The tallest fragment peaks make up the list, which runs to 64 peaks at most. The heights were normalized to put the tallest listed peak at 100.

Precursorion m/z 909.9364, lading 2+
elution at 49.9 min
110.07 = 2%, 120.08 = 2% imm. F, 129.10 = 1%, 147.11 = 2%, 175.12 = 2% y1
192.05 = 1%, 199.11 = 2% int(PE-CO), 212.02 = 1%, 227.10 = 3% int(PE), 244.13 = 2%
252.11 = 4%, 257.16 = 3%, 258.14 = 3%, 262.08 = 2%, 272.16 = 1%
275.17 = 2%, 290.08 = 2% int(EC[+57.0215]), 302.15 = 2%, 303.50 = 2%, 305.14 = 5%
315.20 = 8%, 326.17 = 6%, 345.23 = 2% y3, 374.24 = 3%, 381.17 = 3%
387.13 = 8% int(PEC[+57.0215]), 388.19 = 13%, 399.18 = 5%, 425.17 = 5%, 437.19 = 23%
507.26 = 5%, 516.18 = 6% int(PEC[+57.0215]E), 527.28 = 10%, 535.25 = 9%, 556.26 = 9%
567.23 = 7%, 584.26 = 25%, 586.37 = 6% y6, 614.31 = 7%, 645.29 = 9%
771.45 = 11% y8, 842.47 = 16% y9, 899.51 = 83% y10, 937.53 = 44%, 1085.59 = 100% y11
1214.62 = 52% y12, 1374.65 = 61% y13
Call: FAPEC[+57.0215]EWGANAGLAVAR (very strong, 99%)
Precursor error: +3.5 ppm
Matched intensity: 61%
Bond coverage: 9 of 16
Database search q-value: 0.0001

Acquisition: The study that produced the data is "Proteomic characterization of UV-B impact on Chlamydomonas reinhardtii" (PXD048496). The material is from Chlamydomonas reinhardtii. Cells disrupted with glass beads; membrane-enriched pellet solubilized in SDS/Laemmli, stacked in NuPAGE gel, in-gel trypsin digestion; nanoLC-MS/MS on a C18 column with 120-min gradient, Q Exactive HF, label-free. Experimental condition: material: cells, membrane-enriched pellet; treatment: control (UV-B blocked); time: 16 h; medium: High Salt Medium. Proteolysis was carried out with trypsin. Mass spectrometer: Q Exactive HF.